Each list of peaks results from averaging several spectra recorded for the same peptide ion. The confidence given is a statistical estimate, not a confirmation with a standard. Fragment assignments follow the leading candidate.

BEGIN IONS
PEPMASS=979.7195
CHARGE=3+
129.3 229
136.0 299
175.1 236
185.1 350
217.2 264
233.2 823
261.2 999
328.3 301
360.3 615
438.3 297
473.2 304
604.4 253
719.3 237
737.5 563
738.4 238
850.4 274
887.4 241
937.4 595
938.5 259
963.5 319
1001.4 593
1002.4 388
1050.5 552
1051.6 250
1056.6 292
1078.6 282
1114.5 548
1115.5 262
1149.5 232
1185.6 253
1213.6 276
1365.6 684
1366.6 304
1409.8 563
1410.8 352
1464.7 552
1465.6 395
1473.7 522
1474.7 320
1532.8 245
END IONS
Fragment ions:
175.1 y1
887.4 y6
1001.4 y7
1114.5 y8
1213.6 y9
1473.7 y11
737.5 y11^2
473.2 b4
604.4 b5
719.3 b6
360.3 b6^2
850.4 b7
963.5 b8
1078.6 b9
1365.6 b12
1464.7 b13
261.2 b2-18
1050.5 a9
136.0 imm(Y)
1002.4 y7+i
1115.5 y8+i
1366.6 b12+i
1465.6 b13+i
1474.7 y11+i
Rank 1: DYGHMDMLDDDGVPYVINNC(+57.02)M(+15.99)C(+57.02)MR, 75%; alternatively DYGHMDMLDDDGVPYVINNC(+57.02)MC(+57.02)M(+15.99)R, 25%
These differ only in where the modification sits.

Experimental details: Sample: Zea mays. The peptide ions were fragmented by HCD. Low-resolution MS/MS; allow 0.5 m/z on fragment masses.